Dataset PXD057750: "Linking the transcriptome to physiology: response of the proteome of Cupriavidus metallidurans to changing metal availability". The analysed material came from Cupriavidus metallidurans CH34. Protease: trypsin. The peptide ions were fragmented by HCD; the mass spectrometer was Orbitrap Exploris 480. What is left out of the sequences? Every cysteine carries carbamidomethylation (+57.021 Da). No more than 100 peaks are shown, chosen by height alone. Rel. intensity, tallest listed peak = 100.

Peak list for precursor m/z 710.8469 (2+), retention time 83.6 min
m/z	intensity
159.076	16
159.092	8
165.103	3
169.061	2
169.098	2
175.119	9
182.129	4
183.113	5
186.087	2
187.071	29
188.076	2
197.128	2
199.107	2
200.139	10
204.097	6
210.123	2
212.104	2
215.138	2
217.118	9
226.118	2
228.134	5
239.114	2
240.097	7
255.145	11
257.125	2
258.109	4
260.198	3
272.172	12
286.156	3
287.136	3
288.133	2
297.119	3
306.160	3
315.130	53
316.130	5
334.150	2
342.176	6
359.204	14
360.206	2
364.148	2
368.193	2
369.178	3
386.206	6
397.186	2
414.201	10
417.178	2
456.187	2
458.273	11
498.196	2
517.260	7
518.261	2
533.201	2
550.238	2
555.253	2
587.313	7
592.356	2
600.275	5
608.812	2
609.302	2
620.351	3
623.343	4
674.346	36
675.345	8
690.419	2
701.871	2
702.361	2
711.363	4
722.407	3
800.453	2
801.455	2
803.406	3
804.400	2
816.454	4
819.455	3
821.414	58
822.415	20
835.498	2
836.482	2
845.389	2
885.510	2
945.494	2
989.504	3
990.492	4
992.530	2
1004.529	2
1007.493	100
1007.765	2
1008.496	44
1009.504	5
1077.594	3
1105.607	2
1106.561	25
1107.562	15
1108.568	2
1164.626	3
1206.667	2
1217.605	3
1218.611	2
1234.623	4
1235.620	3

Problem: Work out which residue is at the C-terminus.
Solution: Arginine, written R.

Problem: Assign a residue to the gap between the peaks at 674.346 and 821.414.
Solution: It works out to 147.068, which fits phenylalanine (F) (residue mass 147.068).

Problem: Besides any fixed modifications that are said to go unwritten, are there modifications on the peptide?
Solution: No modifications to list.

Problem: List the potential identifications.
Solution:
1) GEQVWFSEVSPR	99%

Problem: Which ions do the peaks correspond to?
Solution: [(1007.493, "y8"), (821.414, "y7"), (315.130, "b3"), (1008.496, "y8 iso1"), (674.346, "y6"), (187.071, "b2"), (1106.561, "y9"), (822.415, "y7 iso1"), (159.076, "a2"), (1107.562, "y9 iso1"), (359.204, "y3"), (272.172, "y2"), (458.273, "y4"), (255.145, "y2-NH3"), (200.139, "internal QV-CO"), (414.201, "b4"), (175.119, "y1"), (159.092, "immonium W"), (675.345, "y6 iso1"), (587.313, "y5"), (240.097, "internal EQ-H2O"), (342.176, "y3-NH3"), (228.134, "internal QV"), (600.275, "b5"), (316.130, "b3 iso1"), (1009.504, "y8 iso2"), (1234.623, "y10"), (258.109, "internal EQ"), (287.136, "a3"), (297.119, "b3-H2O"), (286.156, "internal VW"), (1217.605, "y10-NH3"), (1235.620, "y10 iso1"), (803.406, "y7-H2O"), (364.148, "internal FSE"), (608.812, "y10-H2O(2+)"), (169.061, "b2-H2O"), (609.302, "y10-NH3(2+)"), (360.206, "y3 iso1"), (1108.568, "y9 iso2"), (188.076, "b2 iso1"), (1218.611, "y10-NH3 iso1")]

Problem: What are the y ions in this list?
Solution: y1, y2, y3, y4, y5, y6, y7, y8, y9 and y10.

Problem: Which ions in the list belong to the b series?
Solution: b2, b3, b4 and b5.

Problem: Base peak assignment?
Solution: The peak at m/z 1007.493 is the ion y8, which here means the last 8 residues (WFSEVSPR), charge 1+.